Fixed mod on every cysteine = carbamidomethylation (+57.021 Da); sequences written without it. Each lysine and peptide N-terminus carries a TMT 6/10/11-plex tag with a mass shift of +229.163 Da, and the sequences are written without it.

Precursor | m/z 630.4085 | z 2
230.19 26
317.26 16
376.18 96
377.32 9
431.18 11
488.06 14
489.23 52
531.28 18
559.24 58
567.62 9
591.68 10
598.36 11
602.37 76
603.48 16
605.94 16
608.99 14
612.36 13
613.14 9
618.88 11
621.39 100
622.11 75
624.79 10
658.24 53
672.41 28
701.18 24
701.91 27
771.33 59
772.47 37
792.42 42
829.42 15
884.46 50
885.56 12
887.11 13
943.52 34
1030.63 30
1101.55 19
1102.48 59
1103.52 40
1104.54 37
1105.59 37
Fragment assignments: y1 (376.18), y2 (489.23), y3 (602.37), y5 (772.47), y6 (829.42), y7 (943.52), b1 (317.26), b2 (431.18), b3 (488.06), b4 (559.24), b5 (658.24), b6 (771.33), b7 (884.46), a4 (531.28), precursor-H2O^2+ (621.39), y1 isotope (377.32), y3 isotope (603.48), b7 isotope (885.56)
ID: SNGAVLIK
Reliability: secure
Modifications: only the fixed ones | Molecular formula: C51[13C]8H104N12[15N]2O15 | Monoisotopic mass: 1258.8015 Da | Error: +0.8 ppm | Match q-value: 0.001

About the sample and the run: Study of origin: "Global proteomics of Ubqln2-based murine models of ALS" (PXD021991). Species listed for the study: Homo sapiens and Mus musculus. The proteins were cleaved with trypsin. Spectra were acquired by CID fragmentation. MS2 resolution: low (0.5 m/z tolerance).